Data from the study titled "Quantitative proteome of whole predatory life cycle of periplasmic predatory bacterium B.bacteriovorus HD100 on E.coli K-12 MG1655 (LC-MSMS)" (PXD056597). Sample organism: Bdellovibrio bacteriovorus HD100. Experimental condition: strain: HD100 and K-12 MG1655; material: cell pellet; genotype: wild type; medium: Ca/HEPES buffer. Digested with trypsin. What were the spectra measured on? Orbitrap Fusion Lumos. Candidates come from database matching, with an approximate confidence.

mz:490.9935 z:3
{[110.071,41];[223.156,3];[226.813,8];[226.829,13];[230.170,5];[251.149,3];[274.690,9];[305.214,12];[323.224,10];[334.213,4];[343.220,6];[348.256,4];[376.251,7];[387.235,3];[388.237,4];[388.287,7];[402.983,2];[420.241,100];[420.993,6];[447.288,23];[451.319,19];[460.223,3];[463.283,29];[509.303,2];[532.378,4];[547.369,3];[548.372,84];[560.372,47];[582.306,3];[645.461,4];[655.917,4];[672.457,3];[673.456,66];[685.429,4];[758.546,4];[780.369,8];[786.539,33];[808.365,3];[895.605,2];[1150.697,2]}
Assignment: (+304.21)-AALLLHPK(+304.21) - high
Modified residues: a TMTpro tag on the N-terminus and a TMTpro tag on K8
Chemical formula: C57[13C]14H121N13[15N]4O15
Monoisotopic mass: 1469.9579 Da
Share of listed intensity explained: 62%
Bonds covered: 7 of 7
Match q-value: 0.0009
From protein: Uncharacterized protein (Bd1089, Q6MNY5)
Location: 274-281
Species: Bdellovibrio bacteriovorus
Neutral mass: 1469.959 Da
Order not fixed by the main ion series: none
Ion assignments:
- immonium H, 110.071
- internal LH-CO, 223.156
- internal LH, 251.149
- y2 2+, 274.690
- whole tag, 305.214
- y3 2+, 343.220
- a1, 348.256
- b1, 376.251
- b2, 447.288
- y1, 451.319
- a3, 532.378
- y2, 548.372
- b3, 560.372
- a4, 645.461
- b4, 673.456
- y3, 685.429
- a5, 758.546
- b5, 786.539